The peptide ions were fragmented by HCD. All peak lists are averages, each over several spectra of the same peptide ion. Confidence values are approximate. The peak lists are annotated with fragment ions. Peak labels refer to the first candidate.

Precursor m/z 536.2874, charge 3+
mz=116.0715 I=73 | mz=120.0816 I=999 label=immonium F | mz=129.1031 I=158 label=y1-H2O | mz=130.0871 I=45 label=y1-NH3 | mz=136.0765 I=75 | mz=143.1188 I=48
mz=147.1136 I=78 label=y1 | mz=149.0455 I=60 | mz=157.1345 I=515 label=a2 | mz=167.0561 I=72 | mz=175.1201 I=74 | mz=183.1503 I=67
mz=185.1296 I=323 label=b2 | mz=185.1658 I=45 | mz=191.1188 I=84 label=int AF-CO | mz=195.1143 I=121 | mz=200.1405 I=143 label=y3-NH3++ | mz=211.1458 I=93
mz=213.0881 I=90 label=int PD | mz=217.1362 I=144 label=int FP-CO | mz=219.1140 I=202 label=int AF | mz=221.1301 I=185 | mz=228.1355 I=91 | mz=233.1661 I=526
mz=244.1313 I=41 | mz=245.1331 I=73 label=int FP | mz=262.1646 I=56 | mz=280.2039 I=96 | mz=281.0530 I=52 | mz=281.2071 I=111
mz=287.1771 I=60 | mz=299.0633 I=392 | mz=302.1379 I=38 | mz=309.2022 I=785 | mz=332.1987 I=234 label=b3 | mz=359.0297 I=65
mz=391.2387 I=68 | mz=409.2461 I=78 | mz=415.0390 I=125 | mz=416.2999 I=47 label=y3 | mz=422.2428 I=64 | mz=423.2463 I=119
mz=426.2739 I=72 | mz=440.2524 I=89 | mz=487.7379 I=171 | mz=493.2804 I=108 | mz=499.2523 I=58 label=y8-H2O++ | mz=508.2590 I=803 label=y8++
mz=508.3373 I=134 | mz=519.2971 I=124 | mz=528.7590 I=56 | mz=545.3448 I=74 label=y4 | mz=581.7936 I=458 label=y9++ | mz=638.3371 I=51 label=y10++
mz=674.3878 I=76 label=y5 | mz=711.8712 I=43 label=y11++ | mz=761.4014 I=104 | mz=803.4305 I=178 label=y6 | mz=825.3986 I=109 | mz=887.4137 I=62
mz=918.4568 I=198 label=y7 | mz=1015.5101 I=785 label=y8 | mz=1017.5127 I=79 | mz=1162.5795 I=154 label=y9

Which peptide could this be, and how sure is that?
LAFLFPDEEERLK
Match confidence: confident, 99%
Other candidates: none

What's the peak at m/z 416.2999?
m/z 416.2999, ion y3, the last 3 residues (RLK), charge 1+.

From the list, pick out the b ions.
b2 and b3.

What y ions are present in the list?
y1, y3, y4, y5, y6, y7, y8, y9, y10 and y11.